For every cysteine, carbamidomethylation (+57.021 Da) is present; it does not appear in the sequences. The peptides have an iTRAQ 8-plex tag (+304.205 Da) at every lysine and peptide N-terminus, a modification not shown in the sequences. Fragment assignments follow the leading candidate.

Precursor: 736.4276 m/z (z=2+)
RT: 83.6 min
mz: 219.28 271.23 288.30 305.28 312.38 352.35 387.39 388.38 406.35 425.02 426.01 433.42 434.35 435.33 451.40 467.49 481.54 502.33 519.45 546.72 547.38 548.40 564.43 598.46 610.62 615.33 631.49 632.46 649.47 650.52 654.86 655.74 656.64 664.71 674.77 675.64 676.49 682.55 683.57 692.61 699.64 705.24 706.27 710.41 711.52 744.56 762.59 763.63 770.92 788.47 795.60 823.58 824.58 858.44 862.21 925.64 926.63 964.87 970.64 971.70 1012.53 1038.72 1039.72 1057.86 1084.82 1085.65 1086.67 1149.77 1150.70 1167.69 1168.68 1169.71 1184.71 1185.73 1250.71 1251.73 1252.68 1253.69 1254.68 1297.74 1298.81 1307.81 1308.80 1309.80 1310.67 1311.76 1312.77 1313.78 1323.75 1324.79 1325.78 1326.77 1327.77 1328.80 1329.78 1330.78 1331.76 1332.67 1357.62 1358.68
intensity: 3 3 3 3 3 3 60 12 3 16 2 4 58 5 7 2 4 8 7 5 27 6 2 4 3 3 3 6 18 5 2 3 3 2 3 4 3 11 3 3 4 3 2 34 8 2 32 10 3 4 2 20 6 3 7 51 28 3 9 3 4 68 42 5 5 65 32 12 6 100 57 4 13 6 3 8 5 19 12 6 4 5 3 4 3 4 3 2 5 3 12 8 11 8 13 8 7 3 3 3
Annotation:
| m/z | ion |
|---|---|
| 288.30 | y2+ |
| 387.39 | y3+ |
| 502.33 | y4+ |
| 649.47 | y5+ |
| 762.59 | y6+ |
| 925.64 | y7+ |
| 1038.72 | y8+ |
| 434.35 | b1+ |
| 547.38 | b2+ |
| 710.41 | b3+ |
| 823.58 | b4+ |
| 970.64 | b5+ |
| 1085.65 | b6+ |
| 1184.71 | b7+ |
| 1297.74 | b8+ |
| 271.23 | y2-NH3+ |
| 631.49 | y5-H2O+ |
| 632.46 | y5-NH3+ |
| 744.56 | y6-H2O+ |
| 406.35 | a1+ |
| 519.45 | a2+ |
| 682.55 | a3+ |
| 795.60 | a4+ |
| 388.38 | y3+ 13C |
| 435.33 | b1+ 13C |
| 548.40 | b2+ 13C |
| 650.52 | y5+ 13C |
| 711.52 | b3+ 13C |
| 763.63 | y6+ 13C |
| 824.58 | b4+ 13C |
| 926.63 | y7+ 13C |
| 971.70 | b5+ 13C |
| 1039.72 | y8+ 13C |
| 1086.67 | b6+ 13C |
| 1185.73 | b7+ 13C |
| 1298.81 | b8+ 13C |
Putative IDs: {"ELYLFDVLR": "99%"}
PTMs: only the fixed ones
Chemical formula: C63[13C]7H110N15[15N]O18
Calculated mass: 1470.8389 Da
Source protein: Asparagine synthetase [glutamine-hydrolyzing] (Asns, P49088)
Residues: 396-404
Measured neutral mass: 1470.841 Da
Residues the ladder does not order: none

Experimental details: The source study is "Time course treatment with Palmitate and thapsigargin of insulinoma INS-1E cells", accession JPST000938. The sample analysed here came from Rattus rattus. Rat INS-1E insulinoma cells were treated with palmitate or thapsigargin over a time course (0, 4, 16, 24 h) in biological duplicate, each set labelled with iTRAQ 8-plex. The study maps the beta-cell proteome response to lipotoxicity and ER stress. Peptides were generated by digestion with trypsin. Instrument: LTQ Orbitrap Velos, CID. The fragment scans are low resolution (about ±0.5 m/z).